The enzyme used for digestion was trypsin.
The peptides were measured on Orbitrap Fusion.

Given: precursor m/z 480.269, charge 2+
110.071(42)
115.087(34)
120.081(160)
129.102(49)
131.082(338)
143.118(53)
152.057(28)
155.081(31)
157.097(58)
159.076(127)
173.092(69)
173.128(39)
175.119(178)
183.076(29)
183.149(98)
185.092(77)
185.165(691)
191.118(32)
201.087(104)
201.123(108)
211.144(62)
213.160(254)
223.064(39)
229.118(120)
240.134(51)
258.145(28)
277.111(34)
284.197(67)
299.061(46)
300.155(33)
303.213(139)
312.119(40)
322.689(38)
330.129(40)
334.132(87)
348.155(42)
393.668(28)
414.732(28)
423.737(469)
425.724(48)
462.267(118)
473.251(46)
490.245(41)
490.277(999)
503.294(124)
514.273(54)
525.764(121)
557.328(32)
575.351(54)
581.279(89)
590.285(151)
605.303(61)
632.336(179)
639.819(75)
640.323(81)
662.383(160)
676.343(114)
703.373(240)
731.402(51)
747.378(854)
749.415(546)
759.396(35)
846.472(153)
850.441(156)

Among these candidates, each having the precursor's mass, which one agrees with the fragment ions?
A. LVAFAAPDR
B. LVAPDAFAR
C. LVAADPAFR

Candidate C: LVAADPAFR.

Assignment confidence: confident, 99%
Peaks accounted for:
ion	m/z
imm. F	120.081
y1	175.119
a2	185.165
b2	213.160
b3	284.197
y4-NH3	473.251
y4	490.277
y5	605.303
y6	676.343
y7	747.378